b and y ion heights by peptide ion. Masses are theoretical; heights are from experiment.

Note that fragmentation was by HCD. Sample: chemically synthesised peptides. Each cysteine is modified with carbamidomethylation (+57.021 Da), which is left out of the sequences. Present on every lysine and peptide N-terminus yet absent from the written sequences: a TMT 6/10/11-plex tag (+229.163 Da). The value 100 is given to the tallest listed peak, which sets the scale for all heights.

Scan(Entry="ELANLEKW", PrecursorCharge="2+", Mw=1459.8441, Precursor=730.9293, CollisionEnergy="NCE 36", MZ=np.array([359.213, 472.297, 543.334, 562.355, 628.884, 657.377, 691.398, 770.461, 804.482, 899.504, 918.525, 989.562, 1102.646]), relInt=np.array([100, 66, 56, 75, 60, 87, 47, 53, 31, 78, 44, 47, 61]), label=["b1", "b2", "b3", "y2", "b7++", "b4", "y3", "b5", "y4", "b6", "y5", "y6", "y7"])

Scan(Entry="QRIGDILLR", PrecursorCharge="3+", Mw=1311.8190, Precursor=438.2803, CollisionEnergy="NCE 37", MZ=np.array([175.119, 257.669, 288.203, 342.721, 358.229, 400.235, 401.287, 456.777, 478.306, 513.319, 514.371, 569.861, 629.398, 686.420, 912.546, 955.605, 1025.630]), relInt=np.array([45, 9, 10, 2, 12, 100, 19, 20, 3, 21, 36, 4, 7, 30, 7, 2, 2]), label=["y1", "b2++", "y2", "b4++", "b1", "b5++", "y3", "b6++", "y8++", "b7++", "y4", "b8++", "y5", "y6", "b6", "y8", "b7"])

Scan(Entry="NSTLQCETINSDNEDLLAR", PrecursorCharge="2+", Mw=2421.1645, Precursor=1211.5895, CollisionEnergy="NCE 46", MZ=np.array([175.119, 246.156, 344.213, 359.240, 431.245, 472.324, 532.293, 587.351, 645.377, 716.394, 773.435, 830.437, 933.466, 1032.496, 1062.509, 1146.539, 1163.556]), relInt=np.array([100, 22, 93, 16, 86, 99, 80, 16, 42, 3, 37, 27, 8, 3, 8, 5, 3]), label=["y1", "y2", "b1", "y3", "b2", "y4", "b3", "y5", "b4", "y6", "b5", "y7", "b6", "y9", "b7", "y10", "b8"])